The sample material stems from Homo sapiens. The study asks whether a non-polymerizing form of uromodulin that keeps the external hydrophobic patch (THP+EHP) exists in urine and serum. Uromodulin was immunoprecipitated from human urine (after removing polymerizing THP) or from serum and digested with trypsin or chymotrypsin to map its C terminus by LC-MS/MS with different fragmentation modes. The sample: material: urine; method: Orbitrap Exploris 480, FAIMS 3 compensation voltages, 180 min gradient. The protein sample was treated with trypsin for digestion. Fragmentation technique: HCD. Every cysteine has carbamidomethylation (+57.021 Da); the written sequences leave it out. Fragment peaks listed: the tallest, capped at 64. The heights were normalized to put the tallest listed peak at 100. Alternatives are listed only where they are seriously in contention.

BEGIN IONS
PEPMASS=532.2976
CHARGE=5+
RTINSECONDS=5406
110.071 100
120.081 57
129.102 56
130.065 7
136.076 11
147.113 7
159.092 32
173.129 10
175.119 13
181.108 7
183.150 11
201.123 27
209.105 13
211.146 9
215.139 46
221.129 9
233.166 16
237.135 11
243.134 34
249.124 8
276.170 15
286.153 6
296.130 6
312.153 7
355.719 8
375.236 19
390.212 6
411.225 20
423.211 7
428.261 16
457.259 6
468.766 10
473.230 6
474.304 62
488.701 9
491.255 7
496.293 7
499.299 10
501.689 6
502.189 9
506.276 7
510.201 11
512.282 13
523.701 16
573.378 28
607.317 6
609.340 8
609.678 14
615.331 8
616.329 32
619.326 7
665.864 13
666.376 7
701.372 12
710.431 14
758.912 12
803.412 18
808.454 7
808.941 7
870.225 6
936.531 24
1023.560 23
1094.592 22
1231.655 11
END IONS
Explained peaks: y1 +R at 175.119; y2 +T at 276.170; y3 +V at 375.236; y4 +V at 474.304; y5 +V at 573.378; y6 +H at 710.431; y6++ at 355.719; y8 +PE at 936.531; y8++ at 468.766; y9 +S at 1023.560; y9++ at 512.282; y10 +A at 1094.592; y11 +H at 1231.655; y11++ at 616.329; y11+++ at 411.225; y12++ +V at 665.864; y13++ +W at 758.912; y13+++ at 506.276; y16+++ +PLV at 609.340; b2 +IE at 243.134; b14-H2O++ at 808.941; a2 at 215.139; int VT-CO at 173.129; int HA-CO at 181.108; int PL-CO at 183.150; int VT at 201.123; int HA at 209.105; int PL at 211.146; int TF-CO at 221.129; int VH at 237.135; int TF at 249.124; int VW at 286.153; int FKN at 390.212; int WVH at 423.211; int PLVW at 496.293; immonium H at 110.071; immonium F at 120.081; immonium W at 159.092; y16+++ isotope at 609.678
Plausible peptides:
* IEVTFKNPLVWVHASPEHVVVTR (99%)
Formula: C124H193N33O32
Calculated monoisotopic mass: 2656.4489 Da
Mass error: +1.0 ppm
Cleavages seen: 14 of 22
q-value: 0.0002
Protein: Inter-alpha-trypsin inhibitor heavy chain H4 (ITIH4, Q14624)
Location: 783-805
Taxon: Homo sapiens
Termini: one end was not made by the enzyme